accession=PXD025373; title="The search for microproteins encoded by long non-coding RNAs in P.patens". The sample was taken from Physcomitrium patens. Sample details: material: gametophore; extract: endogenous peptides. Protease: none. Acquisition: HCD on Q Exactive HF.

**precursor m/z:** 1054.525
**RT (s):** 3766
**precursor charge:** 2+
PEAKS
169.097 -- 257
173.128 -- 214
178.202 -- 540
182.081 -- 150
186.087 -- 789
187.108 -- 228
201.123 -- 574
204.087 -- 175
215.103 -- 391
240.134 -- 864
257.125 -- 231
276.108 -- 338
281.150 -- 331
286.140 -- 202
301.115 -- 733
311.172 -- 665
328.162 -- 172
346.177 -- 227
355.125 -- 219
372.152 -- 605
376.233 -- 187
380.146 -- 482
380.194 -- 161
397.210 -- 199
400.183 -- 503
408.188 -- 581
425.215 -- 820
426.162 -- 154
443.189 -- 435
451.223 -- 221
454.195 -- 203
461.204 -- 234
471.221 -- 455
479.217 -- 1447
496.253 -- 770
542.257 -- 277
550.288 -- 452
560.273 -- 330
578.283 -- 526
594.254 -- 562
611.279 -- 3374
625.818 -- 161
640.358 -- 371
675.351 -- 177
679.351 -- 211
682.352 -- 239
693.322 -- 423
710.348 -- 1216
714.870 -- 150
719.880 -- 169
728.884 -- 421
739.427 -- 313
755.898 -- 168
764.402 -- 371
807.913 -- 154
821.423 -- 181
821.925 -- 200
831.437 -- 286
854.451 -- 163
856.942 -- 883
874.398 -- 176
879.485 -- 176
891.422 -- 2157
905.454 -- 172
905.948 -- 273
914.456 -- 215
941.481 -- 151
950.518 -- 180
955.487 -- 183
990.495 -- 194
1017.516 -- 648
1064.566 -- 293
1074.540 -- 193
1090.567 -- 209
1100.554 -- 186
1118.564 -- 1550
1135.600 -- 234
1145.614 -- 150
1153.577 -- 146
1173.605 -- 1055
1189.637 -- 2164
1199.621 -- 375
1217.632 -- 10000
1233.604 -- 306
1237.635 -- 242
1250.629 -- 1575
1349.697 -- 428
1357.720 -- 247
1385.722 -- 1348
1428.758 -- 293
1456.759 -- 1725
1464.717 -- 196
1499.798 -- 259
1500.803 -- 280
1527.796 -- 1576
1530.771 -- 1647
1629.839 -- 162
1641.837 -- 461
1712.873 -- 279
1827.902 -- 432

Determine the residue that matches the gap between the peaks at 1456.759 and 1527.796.
Taking the difference yields 71.037, in agreement with alanine (A), residue mass 71.037.

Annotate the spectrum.
ion	m/z
y1	182.08
y2	281.15
y9	891.42
y10	990.50
y14	1530.77
y15	1629.84
b2	201.12
b4	479.22
b5	578.28
b7	831.44
b8	1017.52
b9	1118.56
b10	1217.63
b12	1385.72
b13	1456.76
b13++	728.88
b14	1527.80
b14++	764.40
b15	1641.84
b15++	821.42
b16	1712.87
b16++	856.94
b17	1827.90
b17++	914.46
y9-NH3	874.40
b3-H2O	346.18
b4-H2O	461.20
b5-H2O	560.27
b9-H2O	1100.55
b10-H2O	1199.62
b13-H2O++	719.88
b17-H2O++	905.45
b17-NH3++	905.95
a2	173.13
a5	550.29
a9	1090.57
a10	1189.64
a12	1357.72
a13	1428.76
a14	1499.80
int(PA)	169.10
int(AN)	186.09
int(DV-CO)	187.11
int(DV)	215.10
int(PAA)	240.13
int(AAN)	257.13
int(ADV)	286.14
int(NAD)	301.12
int(PAAA)	311.17
int(AAAN)	328.16
int(ANAD)	372.15
int(TYD)	380.15
int(NADV)	400.18
int(PAAAN)	425.22
int(PAAANA)	496.25
int(PRWTV)	640.36
b15++ iso1	821.93
a14 iso1	1500.80

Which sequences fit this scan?
- VTYDVPRWTVPAAANADVY (99%)

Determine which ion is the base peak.
Assignment for m/z 1217.632: b10, i.e. the first 10 residues (VTYDVPRWTV), charge 1+.

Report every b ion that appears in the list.
b2, b4, b5, b7, b8, b9, b10, b12, b13, b14, b15, b16 and b17.

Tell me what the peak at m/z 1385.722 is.
The ion b12 accounts for m/z 1385.722: the first 12 residues (VTYDVPRWTVPA), charge 1+.

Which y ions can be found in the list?
y1, y2, y9, y10, y14 and y15.